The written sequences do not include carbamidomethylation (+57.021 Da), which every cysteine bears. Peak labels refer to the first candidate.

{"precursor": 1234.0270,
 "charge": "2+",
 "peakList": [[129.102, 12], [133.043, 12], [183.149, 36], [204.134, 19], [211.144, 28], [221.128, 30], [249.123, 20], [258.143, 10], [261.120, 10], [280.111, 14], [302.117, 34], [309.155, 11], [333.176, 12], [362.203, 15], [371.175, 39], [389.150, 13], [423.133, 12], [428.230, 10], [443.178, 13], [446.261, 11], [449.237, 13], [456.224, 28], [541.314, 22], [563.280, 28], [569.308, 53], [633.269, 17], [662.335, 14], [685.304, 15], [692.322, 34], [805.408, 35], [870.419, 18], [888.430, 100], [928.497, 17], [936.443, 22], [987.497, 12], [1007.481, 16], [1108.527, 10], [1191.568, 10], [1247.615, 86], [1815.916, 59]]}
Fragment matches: 362.203 is y3; 449.237 is y4; 563.280 is y5; 692.322 is y6; 805.408 is y7; 936.443 is y8; 1007.481 is y9; 1108.527 is y10; 249.123 is b2; 129.102 is y1-H2O; 258.143 is y2-NH3; 1191.568 is y11-CH4SO; 221.128 is a2; 371.175 is int PLC; 423.133 is int CFD; 633.269 is int PLCFD; 133.043 is imm. C(cam)
Peptide: TFPLCFDDTDM[+15.9949]TAMLENSSQK (good, 90%)
Molecular formula: C103H159N25O39S3
Theoretical neutral mass: 2466.0389 Da
Explained intensity: 35%
Measured neutral mass: 2466.039 Da
Stretches of unproven order: T1-F2, P3-M11, S19-K21

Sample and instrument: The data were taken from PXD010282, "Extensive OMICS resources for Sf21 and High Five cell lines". Species in the dataset: Spodoptera frugiperda and Trichoplusia ni. Sample conditions: strain: Sf21; material: cells; extract: tryptic peptides, high pH reversed-phase prefractionated; method: MaxQuant Andromeda peak list, HCD FTMS. The peptides come from proteins digested with trypsin. Processing: isotope clusters collapsed and converted to charge 1; other peaks left as measured.